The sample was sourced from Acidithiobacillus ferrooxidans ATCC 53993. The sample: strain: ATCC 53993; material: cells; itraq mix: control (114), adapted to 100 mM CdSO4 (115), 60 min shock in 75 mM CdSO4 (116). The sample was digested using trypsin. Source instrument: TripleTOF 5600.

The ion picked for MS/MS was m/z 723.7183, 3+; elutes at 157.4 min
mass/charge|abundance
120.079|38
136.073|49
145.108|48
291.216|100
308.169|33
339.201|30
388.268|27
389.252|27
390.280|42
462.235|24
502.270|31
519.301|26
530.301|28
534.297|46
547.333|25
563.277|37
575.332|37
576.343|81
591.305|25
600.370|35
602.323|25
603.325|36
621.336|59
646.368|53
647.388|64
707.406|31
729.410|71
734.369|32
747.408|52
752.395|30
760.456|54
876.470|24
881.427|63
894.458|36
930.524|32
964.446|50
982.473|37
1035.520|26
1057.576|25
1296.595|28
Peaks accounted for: 291.216 y1 | 390.280 y2 | 576.343 y4 | 647.388 y5 | 760.456 y6 | 534.297 b3 | 621.336 b4 | 881.427 b6 | 982.473 b7 | 1296.595 b11 | 603.325 b4-H2O | 734.369 b5-H2O | 964.446 b7-H2O | 120.079 imm F | 145.108 intact tag
Putative IDs:
#1 [+144.1021]-IFESMETAADGILAGEVK[+144.1021] 99%
Modifications: an iTRAQ 4-plex tag on the N-terminus and an iTRAQ 4-plex tag on K18; Molecular formula: C90[13C]6H157N21[15N]2O31S; Calculated mass: 2168.1279 Da; Bonds covered: 10 of 17; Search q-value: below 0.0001; Protein match: Dihydroxy-acid dehydratase (ilvD, A0A2W1KKA0); Neutral mass: 2168.133 Da; Order not fixed by the main ion series: I1-E3, M5-E6, A8-G11, G15-E16